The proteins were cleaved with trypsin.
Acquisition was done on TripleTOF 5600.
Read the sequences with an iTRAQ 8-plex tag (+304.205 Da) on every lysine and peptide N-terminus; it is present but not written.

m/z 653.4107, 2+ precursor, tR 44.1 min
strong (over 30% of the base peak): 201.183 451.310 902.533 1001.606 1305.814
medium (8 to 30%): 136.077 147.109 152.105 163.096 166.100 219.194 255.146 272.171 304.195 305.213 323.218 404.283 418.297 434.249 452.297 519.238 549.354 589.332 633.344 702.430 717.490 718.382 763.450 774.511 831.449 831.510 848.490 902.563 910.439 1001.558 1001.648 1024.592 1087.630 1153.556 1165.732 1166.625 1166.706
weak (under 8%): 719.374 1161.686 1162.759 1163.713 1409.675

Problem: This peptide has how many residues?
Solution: Number of residues: 9.

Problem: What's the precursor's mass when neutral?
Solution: Evaluating 2 × (m/z − 1.00728) gives 1304.807 Da.

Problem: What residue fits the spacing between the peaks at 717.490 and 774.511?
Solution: The residue matching the gap of 57.021 is glycine (G), residue mass 57.021.

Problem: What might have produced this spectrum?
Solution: VSLLGLFPR
Match probability: 99%

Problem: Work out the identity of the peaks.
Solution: y(2)-NH3 at 255.15, y(2) at 272.17, cleaved tag at 305.21, b(1) at 404.28, y(6) at 702.43, b(4) at 717.49, b(5) at 774.51, y(8) at 902.53

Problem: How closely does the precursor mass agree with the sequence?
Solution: The calculated m/z is 653.4134, so the error is -4.2 ppm.

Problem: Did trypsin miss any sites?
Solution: None were missed.

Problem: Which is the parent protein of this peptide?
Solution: L-threonine 3-dehydrogenase (tdh, A0A097QUJ1), residues 263 to 271.

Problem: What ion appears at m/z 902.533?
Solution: The ion y(8) gives the peak at m/z 902.533; it corresponds to the last 8 residues (SLLGLFPR), charge 1+.